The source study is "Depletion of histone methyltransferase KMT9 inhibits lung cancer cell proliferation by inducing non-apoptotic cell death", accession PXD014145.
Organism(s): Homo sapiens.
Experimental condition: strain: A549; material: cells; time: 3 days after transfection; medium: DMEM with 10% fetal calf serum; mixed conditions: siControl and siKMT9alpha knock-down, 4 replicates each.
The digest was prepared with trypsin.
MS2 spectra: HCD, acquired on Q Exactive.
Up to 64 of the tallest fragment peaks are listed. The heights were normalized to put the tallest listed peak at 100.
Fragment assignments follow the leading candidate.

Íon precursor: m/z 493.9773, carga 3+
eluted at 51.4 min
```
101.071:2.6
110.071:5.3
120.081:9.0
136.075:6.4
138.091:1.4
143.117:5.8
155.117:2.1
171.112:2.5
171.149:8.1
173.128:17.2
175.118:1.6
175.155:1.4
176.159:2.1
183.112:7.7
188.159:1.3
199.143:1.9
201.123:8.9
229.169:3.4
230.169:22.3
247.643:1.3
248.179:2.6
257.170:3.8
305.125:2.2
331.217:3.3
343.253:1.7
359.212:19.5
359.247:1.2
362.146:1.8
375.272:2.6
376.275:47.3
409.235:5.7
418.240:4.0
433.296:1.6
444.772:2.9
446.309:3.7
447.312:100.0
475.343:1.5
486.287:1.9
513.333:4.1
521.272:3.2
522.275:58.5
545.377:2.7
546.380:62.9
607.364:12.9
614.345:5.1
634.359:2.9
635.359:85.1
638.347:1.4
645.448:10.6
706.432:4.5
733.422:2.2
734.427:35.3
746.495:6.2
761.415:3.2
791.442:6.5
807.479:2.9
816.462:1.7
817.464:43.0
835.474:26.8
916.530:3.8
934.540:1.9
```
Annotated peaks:
376.28: y1
447.31: y2
546.38: y3
645.45: y4
746.50: y5
359.21: b1
522.28: b2
635.36: b3
734.43: b4
835.47: b5
934.54: b6
359.25: y1-NH3
817.46: b5-H2O
916.53: b6-H2O
331.22: a1
607.36: a3
706.43: a4
807.48: a5
143.12: int(VA-CO)
171.11: int(VA)
171.15: int(VV-CO)
173.13: int(VT-CO)
183.11: int(VT-H2O)
199.14: int(VV)
201.12: int(VT)
136.08: immonium Y
230.17: intact tag
Candidates:
#1 [+229.1629]-EYLVTVVAK[+229.1629]	99%
Precursor mass error: -0.9 ppm
Intensity explained: 86%
Bonds covered: 8 of 8
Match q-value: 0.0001
Protein match: Protocadherin Fat 1 (FAT1, Q14517)
Residues: 2149-2157
Taxon: Homo sapiens